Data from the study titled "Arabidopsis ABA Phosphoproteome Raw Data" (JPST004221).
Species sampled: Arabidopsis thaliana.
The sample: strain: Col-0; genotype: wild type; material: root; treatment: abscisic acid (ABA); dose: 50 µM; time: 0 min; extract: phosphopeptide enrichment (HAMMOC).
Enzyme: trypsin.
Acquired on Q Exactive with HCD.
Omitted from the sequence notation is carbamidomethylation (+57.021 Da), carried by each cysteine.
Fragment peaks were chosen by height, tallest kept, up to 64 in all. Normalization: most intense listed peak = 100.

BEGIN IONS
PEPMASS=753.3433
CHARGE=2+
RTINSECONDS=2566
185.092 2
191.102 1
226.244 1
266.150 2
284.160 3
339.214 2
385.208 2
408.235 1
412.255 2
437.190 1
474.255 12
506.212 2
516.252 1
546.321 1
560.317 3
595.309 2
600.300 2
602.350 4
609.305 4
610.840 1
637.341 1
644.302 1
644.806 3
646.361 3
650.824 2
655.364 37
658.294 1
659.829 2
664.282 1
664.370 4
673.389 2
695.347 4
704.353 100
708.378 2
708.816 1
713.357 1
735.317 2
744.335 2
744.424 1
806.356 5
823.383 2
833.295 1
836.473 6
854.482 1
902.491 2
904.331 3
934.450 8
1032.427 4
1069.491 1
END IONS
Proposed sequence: S[Phospho]RLS[Phospho]SAAAKPSVTA - highly likely
Precursor mass error: +2.2 ppm
Explained intensity: 69%
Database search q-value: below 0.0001
Precursor neutral mass: 1504.672 Da
Order not fixed by the main ion series: S1-L3, P10-V12
What each peak is:
* 185.092 = PS internal
* 191.102 = y2
* 266.150 = PSV-H2O internal
* 284.160 = PSV internal
* 339.214 = b3-H3PO4
* 385.208 = PSVT internal
* 408.235 = y9^2
* 412.255 = KPSV internal
* 437.190 = b3
* 474.255 = y5
* 506.212 = b4-H3PO4
* 516.252 = b10-H3PO4^2
* 602.350 = y6
* 609.305 = b12-H3PO4^2
* 658.294 = b12^2
* 659.829 = b13-H3PO4^2
* 664.282 = b6-H3PO4
* 673.389 = y7
* 704.353 = precursor-H3PO4^2
* 708.816 = b13^2
* 735.317 = b7-H3PO4
* 744.335 = precursor-H2O^2
* 744.424 = y8
* 806.356 = b8-H3PO4
* 833.295 = b7
* 902.491 = y10
* 904.331 = b8
* 934.450 = b9-H3PO4
* 1032.427 = b9
* 1069.491 = y11